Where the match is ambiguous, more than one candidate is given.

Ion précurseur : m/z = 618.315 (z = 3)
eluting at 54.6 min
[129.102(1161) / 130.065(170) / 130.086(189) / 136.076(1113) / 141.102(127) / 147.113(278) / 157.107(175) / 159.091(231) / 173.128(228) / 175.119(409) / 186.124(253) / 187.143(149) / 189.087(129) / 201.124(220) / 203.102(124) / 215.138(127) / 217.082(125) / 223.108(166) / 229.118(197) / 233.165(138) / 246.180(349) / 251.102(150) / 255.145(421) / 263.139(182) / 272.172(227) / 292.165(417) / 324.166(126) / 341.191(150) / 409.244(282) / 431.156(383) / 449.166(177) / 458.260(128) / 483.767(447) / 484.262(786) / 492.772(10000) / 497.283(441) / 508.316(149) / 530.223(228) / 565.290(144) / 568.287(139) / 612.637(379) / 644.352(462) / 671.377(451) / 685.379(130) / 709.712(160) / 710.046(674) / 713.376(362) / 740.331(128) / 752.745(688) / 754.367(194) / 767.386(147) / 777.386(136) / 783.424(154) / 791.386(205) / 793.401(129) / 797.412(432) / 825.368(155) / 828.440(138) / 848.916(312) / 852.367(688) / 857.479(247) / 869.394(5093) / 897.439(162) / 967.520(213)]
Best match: RYFTWDPSRFPQPR
Certainty: 99%
Other candidates: nothing close
PTMs: none; Chemical formula: C87H121N25O21; Calculated monoisotopic mass: 1851.9169 Da; Protein match: Neutral alpha-glucosidase AB (GANAB, Q14697); Location: 437-450; Protein's organism: Homo sapiens; Residues whose order the peaks leave open: F3-T4, P7-R9, P11-Q12
Ion assignments: 136.076 = imm(Y); 157.107 = y1-H2O; 159.091 = imm(W); 175.119 = y1; 255.145 = y2-NH3; 272.172 = y2; 341.191 = int. PSR; 483.767 = y8-H2O++; 484.262 = y8-NH3++; 492.772 = y8++; 497.283 = y4; 568.287 = b4; 612.637 = precursor-NH3+++; 644.352 = y5; 713.376 = int. PSRFPQ; 754.367 = b5; 767.386 = y12++; 783.424 = y6-NH3; 791.386 = b12++; 848.916 = y13++; 852.367 = b6-NH3; 869.394 = b6; 967.520 = y8-NH3

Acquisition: This sample is of Homo sapiens origin. The sample: material: healthy skin; clinical group: healthy volunteer. The digesting enzyme was trypsin. The instrument in this experiment was Q Exactive; ions were fragmented by HCD.